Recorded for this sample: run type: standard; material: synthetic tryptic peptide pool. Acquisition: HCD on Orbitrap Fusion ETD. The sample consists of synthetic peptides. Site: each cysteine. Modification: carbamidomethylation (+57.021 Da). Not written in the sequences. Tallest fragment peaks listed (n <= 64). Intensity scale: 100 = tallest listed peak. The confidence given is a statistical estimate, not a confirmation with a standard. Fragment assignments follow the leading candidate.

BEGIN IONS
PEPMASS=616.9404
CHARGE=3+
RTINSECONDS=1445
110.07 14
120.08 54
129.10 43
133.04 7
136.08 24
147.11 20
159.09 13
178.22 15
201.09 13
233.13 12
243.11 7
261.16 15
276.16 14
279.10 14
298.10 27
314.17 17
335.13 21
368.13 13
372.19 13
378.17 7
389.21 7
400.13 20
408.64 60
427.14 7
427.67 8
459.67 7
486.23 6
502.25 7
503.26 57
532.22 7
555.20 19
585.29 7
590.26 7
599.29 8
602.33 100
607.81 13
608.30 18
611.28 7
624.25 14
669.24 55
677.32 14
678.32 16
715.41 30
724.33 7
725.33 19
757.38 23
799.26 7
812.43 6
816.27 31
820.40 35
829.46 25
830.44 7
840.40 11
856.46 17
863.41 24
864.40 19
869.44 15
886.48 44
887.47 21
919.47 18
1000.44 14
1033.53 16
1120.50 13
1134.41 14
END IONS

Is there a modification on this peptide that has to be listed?
Yes, it bears oxidation on M6.

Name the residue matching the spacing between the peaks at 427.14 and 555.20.
Measured gap 128.06 versus residue mass 128.06: a match to glutamine (Q).

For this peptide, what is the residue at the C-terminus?
K = lysine.

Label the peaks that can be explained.
  147.11 y(1)
  261.16 y(2)
  389.21 y(3)
  503.26 y(4)
  602.33 y(5)
  715.41 y(6)
  829.46 y(7)
  886.48 y(8)
  1033.53 y(9)
  298.10 b(2)
  427.14 b(3)
  555.20 b(4)
  669.24 b(5)
  335.13 b(5)(2+)
  816.27 b(6)
  408.64 b(6)(2+)
  1134.41 b(9)
  624.25 b(10)(2+)
  129.10 y(1)-H2O
  372.19 y(3)-NH3
  486.23 y(4)-NH3
  585.29 y(5)-NH3
  812.43 y(7)-NH3
  869.44 y(8)-NH3
  799.26 b(6)-NH3
  400.13 b(6)-NH3(2+)
  133.04 a(1)
  611.28 parent-NH3(3+)
  243.11 int. QN
  110.07 imm(H)
  120.08 imm(F)
  887.47 y(8) 13C

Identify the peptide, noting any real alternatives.
CHEQNM[Oxidation]FGNIVNQNK
How sure: 0.99

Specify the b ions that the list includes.
b2, b3, b4, b5, b6, b9 and b10.

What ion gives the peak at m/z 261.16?
m/z 261.16 is identified as y(2), representing the last 2 residues (NK), charge 1+.